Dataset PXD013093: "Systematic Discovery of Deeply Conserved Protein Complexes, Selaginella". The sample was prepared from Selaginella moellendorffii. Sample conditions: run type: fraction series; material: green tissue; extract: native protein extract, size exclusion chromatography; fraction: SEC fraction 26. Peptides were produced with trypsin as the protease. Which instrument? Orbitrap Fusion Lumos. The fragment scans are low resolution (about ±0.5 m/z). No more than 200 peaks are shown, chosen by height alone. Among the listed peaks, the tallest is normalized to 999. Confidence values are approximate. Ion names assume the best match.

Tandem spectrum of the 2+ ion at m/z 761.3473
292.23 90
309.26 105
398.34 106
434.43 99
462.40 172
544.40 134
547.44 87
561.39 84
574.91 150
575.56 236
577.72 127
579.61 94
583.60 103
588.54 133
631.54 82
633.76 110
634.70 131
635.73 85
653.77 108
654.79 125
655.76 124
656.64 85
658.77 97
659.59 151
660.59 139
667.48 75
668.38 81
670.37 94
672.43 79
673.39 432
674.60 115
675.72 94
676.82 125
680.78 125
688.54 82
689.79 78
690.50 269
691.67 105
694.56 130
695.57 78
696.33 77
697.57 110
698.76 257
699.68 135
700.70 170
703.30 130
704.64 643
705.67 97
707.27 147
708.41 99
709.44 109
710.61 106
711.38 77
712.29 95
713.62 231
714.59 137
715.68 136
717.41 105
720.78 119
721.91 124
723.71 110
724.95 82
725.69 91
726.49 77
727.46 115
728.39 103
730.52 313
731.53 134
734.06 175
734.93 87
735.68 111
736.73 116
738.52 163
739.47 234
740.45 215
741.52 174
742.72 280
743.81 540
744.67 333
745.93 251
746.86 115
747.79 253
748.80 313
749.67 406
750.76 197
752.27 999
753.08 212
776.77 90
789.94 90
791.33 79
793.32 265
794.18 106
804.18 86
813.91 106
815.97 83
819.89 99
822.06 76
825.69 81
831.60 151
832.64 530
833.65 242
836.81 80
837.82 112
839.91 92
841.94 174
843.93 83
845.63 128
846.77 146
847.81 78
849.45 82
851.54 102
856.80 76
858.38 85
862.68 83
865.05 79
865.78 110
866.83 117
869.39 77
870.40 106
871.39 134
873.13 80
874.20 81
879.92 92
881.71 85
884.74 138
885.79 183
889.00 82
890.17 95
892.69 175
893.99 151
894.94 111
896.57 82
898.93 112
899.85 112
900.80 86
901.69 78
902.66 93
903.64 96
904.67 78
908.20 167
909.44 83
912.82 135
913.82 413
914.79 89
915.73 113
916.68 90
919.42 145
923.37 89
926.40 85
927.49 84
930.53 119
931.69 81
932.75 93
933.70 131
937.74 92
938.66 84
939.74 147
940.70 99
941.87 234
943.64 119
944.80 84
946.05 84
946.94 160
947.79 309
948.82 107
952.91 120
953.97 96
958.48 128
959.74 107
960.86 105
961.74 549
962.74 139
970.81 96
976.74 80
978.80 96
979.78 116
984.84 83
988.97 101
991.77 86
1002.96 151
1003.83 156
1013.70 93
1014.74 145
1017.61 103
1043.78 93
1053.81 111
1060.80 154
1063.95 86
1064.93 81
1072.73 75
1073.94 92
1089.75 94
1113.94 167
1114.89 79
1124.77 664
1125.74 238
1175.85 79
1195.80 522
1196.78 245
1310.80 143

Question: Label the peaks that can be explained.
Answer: {"462.40": "y4", "575.56": "y5", "832.64": "y7", "961.74": "y8", "1124.77": "y9", "1195.80": "y10", "1310.80": "y11", "704.64": "y12 2+", "398.34": "b4", "561.39": "b5", "690.50": "b6", "1175.85": "b10", "544.40": "b5-NH3", "672.43": "b6-H2O", "930.53": "b8-NH3", "752.27": "parent-H2O 2+", "691.67": "b6 M+1", "833.65": "y7 M+1", "931.69": "b8-NH3 M+1", "962.74": "y8 M+1", "1125.74": "y9 M+1", "1196.78": "y10 M+1"}

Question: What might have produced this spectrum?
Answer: NPDAYEAWLDEAK
How sure: 99%